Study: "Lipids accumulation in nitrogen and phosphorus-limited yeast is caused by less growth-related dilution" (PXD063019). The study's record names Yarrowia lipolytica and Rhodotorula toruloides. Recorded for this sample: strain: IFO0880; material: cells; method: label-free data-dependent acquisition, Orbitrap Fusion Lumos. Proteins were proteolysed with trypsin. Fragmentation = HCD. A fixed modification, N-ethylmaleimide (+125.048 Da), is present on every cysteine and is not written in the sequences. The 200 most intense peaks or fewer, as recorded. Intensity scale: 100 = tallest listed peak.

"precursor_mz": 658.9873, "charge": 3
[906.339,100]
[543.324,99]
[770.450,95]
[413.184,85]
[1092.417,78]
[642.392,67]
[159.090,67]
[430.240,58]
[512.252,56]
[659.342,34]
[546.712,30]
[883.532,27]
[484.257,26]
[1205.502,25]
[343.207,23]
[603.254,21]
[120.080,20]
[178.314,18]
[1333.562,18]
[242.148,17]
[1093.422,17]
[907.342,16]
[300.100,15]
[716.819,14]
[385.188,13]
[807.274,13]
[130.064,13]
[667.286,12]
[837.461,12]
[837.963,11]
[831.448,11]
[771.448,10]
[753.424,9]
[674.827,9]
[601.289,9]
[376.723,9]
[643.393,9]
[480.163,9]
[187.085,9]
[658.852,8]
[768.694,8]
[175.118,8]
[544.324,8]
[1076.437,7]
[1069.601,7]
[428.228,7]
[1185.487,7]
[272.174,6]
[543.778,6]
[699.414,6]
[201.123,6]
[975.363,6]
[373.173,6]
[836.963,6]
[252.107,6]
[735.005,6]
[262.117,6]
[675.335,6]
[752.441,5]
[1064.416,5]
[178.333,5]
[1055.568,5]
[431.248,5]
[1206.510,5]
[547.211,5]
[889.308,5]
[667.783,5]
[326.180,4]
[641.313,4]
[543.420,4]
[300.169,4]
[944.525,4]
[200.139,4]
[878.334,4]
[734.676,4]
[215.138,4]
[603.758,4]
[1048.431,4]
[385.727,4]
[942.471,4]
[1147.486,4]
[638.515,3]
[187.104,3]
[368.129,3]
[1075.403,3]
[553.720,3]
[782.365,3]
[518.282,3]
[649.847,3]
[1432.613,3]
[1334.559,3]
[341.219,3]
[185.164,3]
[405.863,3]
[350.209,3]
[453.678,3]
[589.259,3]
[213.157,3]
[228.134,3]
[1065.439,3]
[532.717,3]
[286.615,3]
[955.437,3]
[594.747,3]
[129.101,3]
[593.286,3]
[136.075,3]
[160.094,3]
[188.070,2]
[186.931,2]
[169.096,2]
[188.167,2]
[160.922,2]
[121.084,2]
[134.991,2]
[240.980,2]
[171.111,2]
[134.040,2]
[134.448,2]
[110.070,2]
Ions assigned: 175.118: y_1+, 343.207: y_3+, 430.240: y_4+, 543.324: y_5+, 642.392: y_6+, 770.450: y_7+, 385.727: y_7++, 883.532: y_8+, 1069.601: y_9+, 252.107: b_2+, 480.163: b_3+, 807.274: b_6+, 906.339: b_7+, 453.678: b_7++, 1092.417: b_8+, 546.712: b_8++, 1205.502: b_9+, 603.254: b_9++, 1333.562: b_10+, 667.286: b_10++, 1432.613: b_11+, 716.819: b_11++, 326.180: y_3-NH3+, 752.441: y_7-H2O+, 753.424: y_7-NH3+, 376.723: y_7-H2O++, 889.308: b_7-NH3+, 1075.403: b_8-NH3+, 594.747: b_9-NH3++, 1064.416: a_8+, 169.096: int(PA), 185.164: int(VL-CO), 200.139: int(QV-CO), 201.123: int(LS), 213.157: int(VL), 228.134: int(QV), 242.148: int(LQ), 272.174: int(WL-CO), 300.169: int(WL), 341.219: int(LQV), 428.228: int(WLQ), 110.070: immonium H, 159.090: immonium W, 160.094: immonium W isotope, 544.324: y_5+ isotope, 547.211: b_8++ isotope, 603.758: b_9++ isotope, 643.393: y_6+ isotope, 667.783: b_10++ isotope, 771.448: y_7+ isotope, 907.342: b_7+ isotope, 1093.422: b_8+ isotope, 1206.510: b_9+ isotope, 1334.559: b_10+ isotope
Best candidate: NHCPDDVWLQVLSPAR (prob. 0.99)
Modifications: only the fixed ones; Molecular formula: C87H131N25O26S; Calculated monoisotopic mass: 1973.9418 Da; Error: -0.9 ppm; Share of listed intensity explained: 64%; Backbone bonds with an ion: 11 of 15; Neutral mass: 1973.940 Da; Stretches of unproven order: N1-H2, P4-D6, P14-A15